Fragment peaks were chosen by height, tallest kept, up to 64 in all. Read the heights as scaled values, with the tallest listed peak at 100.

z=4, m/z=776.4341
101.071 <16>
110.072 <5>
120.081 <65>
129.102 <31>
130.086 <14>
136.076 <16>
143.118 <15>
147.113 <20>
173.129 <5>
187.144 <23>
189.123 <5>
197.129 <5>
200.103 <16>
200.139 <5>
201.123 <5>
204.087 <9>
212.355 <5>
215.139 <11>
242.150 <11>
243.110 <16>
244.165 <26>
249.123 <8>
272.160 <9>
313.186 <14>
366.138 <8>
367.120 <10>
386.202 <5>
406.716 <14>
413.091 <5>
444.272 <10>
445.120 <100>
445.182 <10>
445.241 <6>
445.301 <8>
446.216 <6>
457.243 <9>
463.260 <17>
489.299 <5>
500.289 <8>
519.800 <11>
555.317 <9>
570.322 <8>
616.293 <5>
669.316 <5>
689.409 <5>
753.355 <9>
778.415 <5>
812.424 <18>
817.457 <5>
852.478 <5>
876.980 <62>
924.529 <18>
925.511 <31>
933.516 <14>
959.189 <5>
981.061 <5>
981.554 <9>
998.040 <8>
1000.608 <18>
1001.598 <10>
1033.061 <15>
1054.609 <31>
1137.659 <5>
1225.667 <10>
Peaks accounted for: 101.07 immonium Q | 110.07 immonium H | 120.08 immonium F | 129.10 y1-H2O | 130.09 y1-NH3 | 147.11 y1 | 244.17 a2 | 272.16 b2 | 313.19 int LAQ | 386.20 b3 | 489.30 y4 | 570.32 b5 | 616.29 int PEELF | 689.41 y6 | 753.36 int PEELFH | 812.42 b7 | 876.98 y15^2 | 924.53 y16-H2O^2 | 925.51 b8 | 933.52 y16^2 | 1000.61 y9 | 1033.06 y18^2 | 1137.66 y10
Call: (+57.02)-TLNLAQNLLAQLPEELFHPLTSLQTLK 0.45; another sequence or form 0.55
Observed mass: 3101.707 Da

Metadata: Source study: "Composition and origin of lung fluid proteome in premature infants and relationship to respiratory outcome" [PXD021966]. organism=Homo sapiens. The sample: material: blood plasma; clinical group: intubated premature infant with lung injury. Enzyme used for proteolysis: trypsin. Fragmentation was carried out by HCD, with Q Exactive as the instrument.